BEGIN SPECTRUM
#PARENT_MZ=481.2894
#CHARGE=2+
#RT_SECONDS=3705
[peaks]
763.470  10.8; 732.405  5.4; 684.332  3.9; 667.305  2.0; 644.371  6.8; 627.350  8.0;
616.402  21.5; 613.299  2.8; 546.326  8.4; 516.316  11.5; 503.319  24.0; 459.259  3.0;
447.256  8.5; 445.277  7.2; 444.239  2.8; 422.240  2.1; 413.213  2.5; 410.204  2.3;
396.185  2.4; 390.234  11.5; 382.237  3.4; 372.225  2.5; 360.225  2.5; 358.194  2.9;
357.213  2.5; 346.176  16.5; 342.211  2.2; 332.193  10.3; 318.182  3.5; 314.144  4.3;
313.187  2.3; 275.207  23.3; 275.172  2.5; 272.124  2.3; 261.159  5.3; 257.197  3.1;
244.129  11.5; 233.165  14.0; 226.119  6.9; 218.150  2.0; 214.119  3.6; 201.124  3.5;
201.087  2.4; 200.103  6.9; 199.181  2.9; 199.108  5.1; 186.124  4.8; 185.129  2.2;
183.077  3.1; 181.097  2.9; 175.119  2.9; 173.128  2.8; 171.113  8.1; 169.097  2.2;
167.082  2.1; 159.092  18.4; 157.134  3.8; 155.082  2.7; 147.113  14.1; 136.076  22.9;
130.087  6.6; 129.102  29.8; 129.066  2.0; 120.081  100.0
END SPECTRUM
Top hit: (fo)-GLFIIDKK
Chance of being right: 85%
Elemental formula: C46H76N10O12; Precursor error: -0.2 ppm; Matched intensity: 61%; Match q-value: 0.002; Residues whose order the peaks leave open: G1-L2
Annotation: 120.081 is Imm-F, 129.102 is y1-H2O, 503.319 is y4, 275.207 is y2, 616.402 is y5, 346.176 is b3, 147.113 is y1, 233.165 is internal LF-CO, 244.129 is internal DK, 390.234 is y3, 763.470 is y6, 171.113 is a2, 130.087 is y1-NH3, 261.159 is internal LF, 199.108 is b2, 318.182 is a3, 382.237 is y6^2+, 257.197 is y2-H2O, 459.259 is b4, 181.097 is b2-H2O, 357.213 is internal IDK, 372.225 is y3-H2O

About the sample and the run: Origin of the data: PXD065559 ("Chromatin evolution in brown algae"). The sample: organism: Undaria pinnatifida; medium: Provasoli enriched seawater; extract: acid-extracted histones, in-gel trypsin digest; method: Orbitrap Astral, data-dependent acquisition. The proteins underwent trypsin digestion. Fragmentation was carried out by HCD.